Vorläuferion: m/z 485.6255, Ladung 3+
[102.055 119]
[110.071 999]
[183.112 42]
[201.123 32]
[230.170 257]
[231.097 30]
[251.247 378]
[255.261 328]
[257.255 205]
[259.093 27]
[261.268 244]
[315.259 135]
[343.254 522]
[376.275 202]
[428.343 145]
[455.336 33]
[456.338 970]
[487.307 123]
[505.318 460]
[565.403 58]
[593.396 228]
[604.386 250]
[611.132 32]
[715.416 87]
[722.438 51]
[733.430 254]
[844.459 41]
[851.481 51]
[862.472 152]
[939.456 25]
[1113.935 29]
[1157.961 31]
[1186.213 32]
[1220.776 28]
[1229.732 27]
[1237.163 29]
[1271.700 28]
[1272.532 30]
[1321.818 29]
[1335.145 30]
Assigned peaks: 102.055 = immonium E | 110.071 = immonium H | 230.170 = cleaved tag | 231.097 = int EE-CO | 259.093 = int EE | 315.259 = a1+ | 343.254 = b1+ | 376.275 = y1+ | 428.343 = a2+ | 456.338 = b2+ | 487.307 = y2-H2O+ | 505.318 = y2+ | 565.403 = a3+ | 593.396 = b3+ | 604.386 = y3+ | 715.416 = y4-H2O+ | 722.438 = b4+ | 733.430 = y4+ | 844.459 = y5-H2O+ | 851.481 = b5+ | 862.472 = y5+
Top candidate: [+229.1629]-LIHEEVEK[+229.1629] [0.98]
Molecular formula: C60[13C]8H113N13[15N]2O19
Calculated monoisotopic mass: 1453.8546 Da
Explained intensity: 76%
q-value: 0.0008
Residues whose order the peaks leave open: none

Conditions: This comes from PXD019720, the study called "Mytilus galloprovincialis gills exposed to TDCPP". Sample species: Mytilus galloprovincialis. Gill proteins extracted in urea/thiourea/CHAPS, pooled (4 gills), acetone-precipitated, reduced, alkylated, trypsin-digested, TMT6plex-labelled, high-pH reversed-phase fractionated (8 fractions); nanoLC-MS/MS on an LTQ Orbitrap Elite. Sample conditions: run type: fraction series; material: gills; mixed conditions: control, solvent control (acetone) and TDCPP 10 µg/L at 7 and 28 days; extract: high pH reversed-phase peptide fraction; fraction: fraction 3. Peptides were generated by digestion with trypsin. Data were collected on LTQ Orbitrap Elite.